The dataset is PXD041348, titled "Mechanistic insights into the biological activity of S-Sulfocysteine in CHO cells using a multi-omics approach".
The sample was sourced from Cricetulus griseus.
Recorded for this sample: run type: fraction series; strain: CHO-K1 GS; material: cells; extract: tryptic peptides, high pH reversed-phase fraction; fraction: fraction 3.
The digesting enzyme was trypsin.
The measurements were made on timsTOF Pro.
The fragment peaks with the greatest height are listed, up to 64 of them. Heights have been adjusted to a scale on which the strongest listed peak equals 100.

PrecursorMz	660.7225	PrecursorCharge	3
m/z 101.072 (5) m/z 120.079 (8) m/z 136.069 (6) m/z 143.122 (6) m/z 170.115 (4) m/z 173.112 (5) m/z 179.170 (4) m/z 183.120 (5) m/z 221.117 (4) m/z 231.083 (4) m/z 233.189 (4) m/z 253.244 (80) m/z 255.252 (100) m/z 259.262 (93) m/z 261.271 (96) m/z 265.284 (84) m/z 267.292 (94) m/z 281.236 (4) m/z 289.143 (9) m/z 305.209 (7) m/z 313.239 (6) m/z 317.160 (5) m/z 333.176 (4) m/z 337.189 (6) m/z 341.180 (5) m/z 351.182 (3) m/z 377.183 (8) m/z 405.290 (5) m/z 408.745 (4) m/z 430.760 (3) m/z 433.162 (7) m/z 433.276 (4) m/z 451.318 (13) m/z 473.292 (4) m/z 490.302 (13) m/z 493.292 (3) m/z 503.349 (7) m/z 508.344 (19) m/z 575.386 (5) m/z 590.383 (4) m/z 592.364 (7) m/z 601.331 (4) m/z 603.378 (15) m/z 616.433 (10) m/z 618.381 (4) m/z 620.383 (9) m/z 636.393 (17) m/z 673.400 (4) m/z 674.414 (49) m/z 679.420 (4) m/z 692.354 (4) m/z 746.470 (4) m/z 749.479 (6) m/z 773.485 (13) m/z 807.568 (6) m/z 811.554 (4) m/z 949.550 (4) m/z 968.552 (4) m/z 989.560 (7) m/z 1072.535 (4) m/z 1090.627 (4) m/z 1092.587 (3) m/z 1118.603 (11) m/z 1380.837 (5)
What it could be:
- [TMTpro]-QGLAVTDEILQGK[TMTpro]	secure
Mods: a TMTpro tag on the N-terminus and a TMTpro tag on K13
Molecular formula: C75[13C]14H152N18[15N]4O27
Calculated mass: 1979.1548 Da
Precursor mass error: -4.6 ppm
Intensity explained: 19%
Backbone bonds with an ion: 11 of 12
Observed mass: 1979.146 Da
Residues the ladder does not order: T6-D7
What each peak is: 101.072 is immonium Q; 433.276 is b1; 451.318 is y1; 490.302 is b2; 508.344 is y2; 575.386 is a3; 603.378 is b3; 636.393 is y3; 674.414 is b4; 749.479 is y4; 773.485 is b5; 989.560 is b7; 1118.603 is b8